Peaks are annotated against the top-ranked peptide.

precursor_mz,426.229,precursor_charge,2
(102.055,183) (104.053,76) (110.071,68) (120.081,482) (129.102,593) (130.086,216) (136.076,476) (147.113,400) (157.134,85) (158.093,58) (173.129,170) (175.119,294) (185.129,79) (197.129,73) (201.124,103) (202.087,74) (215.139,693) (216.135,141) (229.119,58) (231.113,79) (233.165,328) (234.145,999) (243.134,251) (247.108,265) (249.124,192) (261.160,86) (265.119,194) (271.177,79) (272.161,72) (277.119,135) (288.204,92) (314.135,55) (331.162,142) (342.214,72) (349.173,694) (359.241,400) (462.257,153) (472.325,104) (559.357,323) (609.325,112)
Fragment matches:
ion	m/z
y2	234.145
y3	349.173
a2	215.139
y1-H2O	129.102
imm(F)	120.081
y1	147.113
internal-FI-CO	233.165
b2	243.134
y1-NH3	130.086
internal-EF-CO	249.124
imm(E)	102.055
y4	462.257
y3-H2O	331.162
y2-H2O	216.135
internal-EF	277.119
y5	609.325
internal-IN[Deamidated]-CO	201.124
internal-FI	261.160
internal-IN[Deamidated]	229.119
Putative peptide: LEFIN[Deamidated]SK (prob. 99%)
Modified residues: deamidation on N5; Molecular formula: C39H62N8O13; Explained intensity: 65%; Bonds covered: 5 of 6; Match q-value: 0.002; Protein match: Alpha-2-macroglobulin family protein (HMPREF0397_0223, D5RAI8); Protein positions: 313-319; Taxon: Fusobacterium nucleatum; Precursor neutral mass: 850.443 Da

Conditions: Biological source: Fusobacterium nucleatum subsp. nucleatum ATCC 23726. The proteins had been digested by trypsin. Recorded with HCD fragmentation (instrument: Orbitrap Fusion).